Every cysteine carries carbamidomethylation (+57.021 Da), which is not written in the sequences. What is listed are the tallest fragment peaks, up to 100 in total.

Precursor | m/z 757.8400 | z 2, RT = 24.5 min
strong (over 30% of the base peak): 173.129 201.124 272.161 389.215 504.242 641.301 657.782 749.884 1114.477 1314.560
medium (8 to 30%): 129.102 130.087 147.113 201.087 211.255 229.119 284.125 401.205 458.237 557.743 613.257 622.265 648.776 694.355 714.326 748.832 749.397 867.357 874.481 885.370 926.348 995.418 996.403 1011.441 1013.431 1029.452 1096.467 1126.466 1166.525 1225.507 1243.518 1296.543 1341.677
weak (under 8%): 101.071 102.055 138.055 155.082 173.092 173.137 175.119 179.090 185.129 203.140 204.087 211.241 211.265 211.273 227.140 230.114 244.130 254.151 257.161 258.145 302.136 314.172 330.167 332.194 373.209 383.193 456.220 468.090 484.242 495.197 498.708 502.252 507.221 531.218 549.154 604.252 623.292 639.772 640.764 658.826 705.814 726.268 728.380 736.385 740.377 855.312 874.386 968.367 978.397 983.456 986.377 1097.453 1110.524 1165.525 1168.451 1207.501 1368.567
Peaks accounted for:
147.113 → y1
332.194 → y3
389.215 → y4
504.242 → y5
641.301 → y6
885.370 → y8
1013.431 → y9
507.221 → y9(2+)
1114.477 → y10
557.743 → y10(2+)
1243.518 → y11
622.265 → y11(2+)
1314.560 → y12
657.782 → y12(2+)
714.326 → y13(2+)
201.124 → b2
272.161 → b3
401.205 → b4
502.252 → b5
874.386 → b8
1011.441 → b9
1126.466 → b10
1368.567 → b13
129.102 → y1-H2O
130.087 → y1-NH3
257.161 → y2-H2O
258.145 → y2-NH3
867.357 → y8-H2O
995.418 → y9-H2O
996.403 → y9-NH3
498.708 → y9-NH3(2+)
1096.467 → y10-H2O
1097.453 → y10-NH3
1225.507 → y11-H2O
613.257 → y11-H2O(2+)
1296.543 → y12-H2O
648.776 → y12-H2O(2+)
705.814 → y13-NH3(2+)
254.151 → b3-H2O
383.193 → b4-H2O
484.242 → b5-H2O
173.129 → a2
373.209 → a4
748.832 → p-H2O(2+)
173.092 → int. AE-CO
185.129 → int. LA
201.087 → int. AE
230.114 → int. TQ
284.125 → int. AET-H2O
302.136 → int. AET
314.172 → int. LAE
101.071 → Imm-Q
102.055 → Imm-E
Possible identities:
1. SLAETQEDHN[Deamidated]GGQK [99%]
Mods: deamidation on N10
Molecular formula: C60H95N19O27
Precursor error: +0.6 ppm
Explained intensity: 79%
Protein match: Integrin beta-2 (ITGB2, P05107)
Protein positions: 83-96
Species: Homo sapiens
Order taken from the database: E7-D8, G12-Q13

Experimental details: organism=Homo sapiens. Conditions of this sample: material: stimulated saliva; extract: LysC and trypsin digest; method: nano-LC C18 reversed phase, Q Exactive HF, top12 DDA HCD. Fragmentation = HCD.